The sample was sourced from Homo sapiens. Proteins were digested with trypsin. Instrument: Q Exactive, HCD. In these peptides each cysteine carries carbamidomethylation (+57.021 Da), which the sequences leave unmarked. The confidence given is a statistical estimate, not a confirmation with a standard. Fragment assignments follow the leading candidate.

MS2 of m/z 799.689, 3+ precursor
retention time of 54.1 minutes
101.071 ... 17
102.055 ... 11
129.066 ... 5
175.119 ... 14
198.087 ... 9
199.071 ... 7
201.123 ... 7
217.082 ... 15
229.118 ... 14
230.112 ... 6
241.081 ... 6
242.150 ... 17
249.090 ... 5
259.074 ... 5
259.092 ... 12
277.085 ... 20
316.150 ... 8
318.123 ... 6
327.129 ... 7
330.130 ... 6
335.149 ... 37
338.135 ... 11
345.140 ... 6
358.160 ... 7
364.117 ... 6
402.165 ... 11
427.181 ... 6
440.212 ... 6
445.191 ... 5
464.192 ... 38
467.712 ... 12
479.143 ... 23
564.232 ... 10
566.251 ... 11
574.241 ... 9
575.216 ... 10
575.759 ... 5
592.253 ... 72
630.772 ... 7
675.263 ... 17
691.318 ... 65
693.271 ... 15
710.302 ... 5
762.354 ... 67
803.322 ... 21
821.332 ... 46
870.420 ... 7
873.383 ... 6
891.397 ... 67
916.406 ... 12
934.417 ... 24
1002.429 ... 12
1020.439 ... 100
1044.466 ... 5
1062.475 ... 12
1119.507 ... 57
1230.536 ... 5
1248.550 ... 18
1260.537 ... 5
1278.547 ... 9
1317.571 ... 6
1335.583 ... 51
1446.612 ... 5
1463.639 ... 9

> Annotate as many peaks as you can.
175.119 -> y1 +R, 335.149 -> y2 +C, 464.192 -> y3 +E, 592.253 -> y4 +Q, 691.318 -> y5 +V, 762.354 -> y6 +A, 891.397 -> y7 +E, 1020.439 -> y8 +E, 1119.507 -> y9 +V, 1248.550 -> y10 +E, 1335.583 -> y11 +S, 1463.639 -> y12 +Q, 277.085 -> b2 +M(ox)E, 364.117 -> b3 +S, 479.143 -> b4 +D, 693.271 -> b6 +LT, 821.332 -> b7 +Q, 934.417 -> b8 +L, 1062.475 -> b9 +Q, 1278.547 -> b11 +SE, 318.123 -> y2-NH3, 574.241 -> y4-H2O, 873.383 -> y7-H2O, 1002.429 -> y8-H2O, 1230.536 -> y10-H2O, 1317.571 -> y11-H2O, 1446.612 -> y12-NH3, 259.074 -> b2-H2O, 675.263 -> b6-H2O, 803.322 -> b7-H2O, 870.420 -> b8-CH4SO, 916.406 -> b8-H2O, 1044.466 -> b9-H2O, 1260.537 -> b11-H2O, 249.090 -> a2, 199.071 -> internal ES-H2O, 201.123 -> internal DL-CO, 217.082 -> internal ES, 229.118 -> internal DL, 230.112 -> internal TQ, 241.081 -> internal EE-H2O, 242.150 -> internal QL, 259.092 -> internal EE, 316.150 -> internal SDL, 327.129 -> internal QSE-H2O, 330.130 -> internal EEA, 345.140 -> internal QSE, 358.160 -> internal EVE, 445.191 -> internal ESDL, 101.071 -> Imm-Q, 102.055 -> Imm-E

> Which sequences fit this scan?
1) M(ox)ESDLTQLQSEVEEAVQECR: near certain

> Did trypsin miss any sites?
No.